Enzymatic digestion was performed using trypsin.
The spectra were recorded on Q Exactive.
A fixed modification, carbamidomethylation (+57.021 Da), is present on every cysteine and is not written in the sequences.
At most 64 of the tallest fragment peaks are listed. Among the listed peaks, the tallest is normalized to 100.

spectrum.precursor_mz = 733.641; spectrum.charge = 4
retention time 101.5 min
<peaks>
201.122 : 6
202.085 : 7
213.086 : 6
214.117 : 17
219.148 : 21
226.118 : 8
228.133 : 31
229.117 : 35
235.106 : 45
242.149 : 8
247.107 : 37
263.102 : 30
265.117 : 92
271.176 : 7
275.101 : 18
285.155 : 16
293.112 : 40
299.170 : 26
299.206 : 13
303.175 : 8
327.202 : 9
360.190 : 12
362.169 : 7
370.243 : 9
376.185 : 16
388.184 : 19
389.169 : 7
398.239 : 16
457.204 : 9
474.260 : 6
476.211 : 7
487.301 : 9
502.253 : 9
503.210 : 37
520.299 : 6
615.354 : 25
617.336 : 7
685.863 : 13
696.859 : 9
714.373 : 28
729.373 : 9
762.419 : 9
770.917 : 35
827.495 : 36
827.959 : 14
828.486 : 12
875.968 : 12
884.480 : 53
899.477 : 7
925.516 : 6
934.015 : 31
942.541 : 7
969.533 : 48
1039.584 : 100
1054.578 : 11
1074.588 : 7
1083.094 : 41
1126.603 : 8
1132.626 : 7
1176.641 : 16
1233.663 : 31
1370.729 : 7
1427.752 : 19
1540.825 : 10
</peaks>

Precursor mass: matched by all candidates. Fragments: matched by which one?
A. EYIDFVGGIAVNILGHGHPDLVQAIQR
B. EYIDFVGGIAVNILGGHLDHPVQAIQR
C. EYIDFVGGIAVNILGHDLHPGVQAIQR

Answer: A (EYIDFVGGIAVNILGHGHPDLVQAIQR).

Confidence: confident
Ion assignments: 201.12: internal ID-28, 213.09: internal PD, 214.12: internal VN, 228.13: internal NI, 229.12: internal ID, 235.11: internal DF-28, 242.15: internal IQ, 263.10: internal DF, 265.12: a2, 275.10: b2-18, 285.16: internal AVN, 293.11: b2, 299.17: internal VQA, 303.18: y2, 327.20: internal VNI, 362.17: internal DFV, 376.19: internal IDF, 388.18: b3-18, 389.17: internal GHGH, 398.24: internal IAVN, 487.30: y4, 503.21: b4-18, 520.30: y9^2, 615.35: y5, 617.34: y11^2, 685.86: y12^2, 714.37: y13^2, 770.92: y14^2, 875.97: y16-17^2, 884.48: y16^2, 934.02: y17^2, 942.54: y8, 969.53: y18^2, 1039.58: y9, 1054.58: y20^2, 1074.59: y21-17^2, 1083.09: y21^2, 1132.63: y22^2, 1176.64: y10, 1233.66: y11, 1370.73: y12, 1427.75: y13, 1540.83: y14